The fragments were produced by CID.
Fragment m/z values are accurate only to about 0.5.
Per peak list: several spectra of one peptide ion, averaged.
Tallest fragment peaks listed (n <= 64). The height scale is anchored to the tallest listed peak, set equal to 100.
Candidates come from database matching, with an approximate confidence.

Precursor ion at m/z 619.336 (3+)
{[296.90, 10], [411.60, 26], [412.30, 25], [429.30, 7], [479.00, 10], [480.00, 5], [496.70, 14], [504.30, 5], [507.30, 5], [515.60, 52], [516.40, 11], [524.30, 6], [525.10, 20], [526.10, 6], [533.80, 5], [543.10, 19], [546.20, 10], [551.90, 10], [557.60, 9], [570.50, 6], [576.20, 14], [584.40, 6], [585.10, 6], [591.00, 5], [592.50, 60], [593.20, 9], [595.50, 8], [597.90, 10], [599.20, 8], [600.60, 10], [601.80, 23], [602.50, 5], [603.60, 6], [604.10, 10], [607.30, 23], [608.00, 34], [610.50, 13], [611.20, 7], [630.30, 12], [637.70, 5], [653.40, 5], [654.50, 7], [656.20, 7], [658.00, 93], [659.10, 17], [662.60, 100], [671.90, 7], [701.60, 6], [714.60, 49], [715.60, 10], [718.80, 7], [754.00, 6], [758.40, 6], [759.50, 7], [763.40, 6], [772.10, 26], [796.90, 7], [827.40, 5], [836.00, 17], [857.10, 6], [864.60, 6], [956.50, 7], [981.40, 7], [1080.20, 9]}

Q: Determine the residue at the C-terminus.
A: Lysine, written K.

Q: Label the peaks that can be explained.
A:
- 630.30: y6
- 758.40: y7 +K
- 956.50: y9 +VV
- 479.00: y9^2
- 543.10: y10^2 +Q
- 592.50: y11^2 +V
- 658.00: y12^2 +M
- 714.60: y13^2 +L
- 772.10: y14^2 +D
- 836.00: y15^2 +Q
- 864.60: y16^2 +G
- 524.30: b5-H2O
- 525.10: b5-NH3
- 656.20: b6-NH3
- 981.40: b9-H2O
- 662.60: b12-H2O^2
- 526.10: b5-NH3 iso1

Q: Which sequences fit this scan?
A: QGQDLMVQVVKDPLGTK [near certain, 99%]

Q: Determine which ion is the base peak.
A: It is b12-H2O^2 at m/z 662.60: the first 12 residues (QGQDLMVQVVKD), charge 2+ after loss of water.

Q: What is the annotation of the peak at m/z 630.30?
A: The ion observed at m/z 630.30 is y6. It represents the last 6 residues (DPLGTK), charge 1+.